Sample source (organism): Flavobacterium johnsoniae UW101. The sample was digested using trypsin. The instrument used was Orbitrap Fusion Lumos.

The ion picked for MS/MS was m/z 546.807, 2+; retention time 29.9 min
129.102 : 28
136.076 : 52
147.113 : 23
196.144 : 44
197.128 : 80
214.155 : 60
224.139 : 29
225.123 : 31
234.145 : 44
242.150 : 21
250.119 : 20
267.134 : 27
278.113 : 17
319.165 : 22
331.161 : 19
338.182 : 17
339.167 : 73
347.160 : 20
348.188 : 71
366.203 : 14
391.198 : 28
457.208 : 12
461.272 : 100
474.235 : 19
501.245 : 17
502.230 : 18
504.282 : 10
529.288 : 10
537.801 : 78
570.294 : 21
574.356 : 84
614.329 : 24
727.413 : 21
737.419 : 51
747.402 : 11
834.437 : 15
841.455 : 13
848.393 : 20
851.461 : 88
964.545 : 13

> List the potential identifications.
QLNYLLNSK (confidence 0.99)

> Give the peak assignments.
129.102 → y1-18
136.076 → Imm-Y
147.113 → y1
214.155 → a2
224.139 → b2-18
225.123 → b2-17
234.145 → y2
242.150 → b2
250.119 → NY-28 internal
278.113 → NY internal
331.161 → y3-17
338.182 → b3-18
339.167 → b3-17
348.188 → y3
391.198 → LNY internal
461.272 → y4
501.245 → b4-18
502.230 → b4-17
504.282 → LNYL internal
537.801 → precursor-18^2+
574.356 → y5
614.329 → b5-18
727.413 → b6-18
737.419 → y6
834.437 → y7-17
841.455 → b7-18
851.461 → y7
964.545 → y8

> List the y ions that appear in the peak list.
y1, y2, y3, y4, y5, y6, y7 and y8.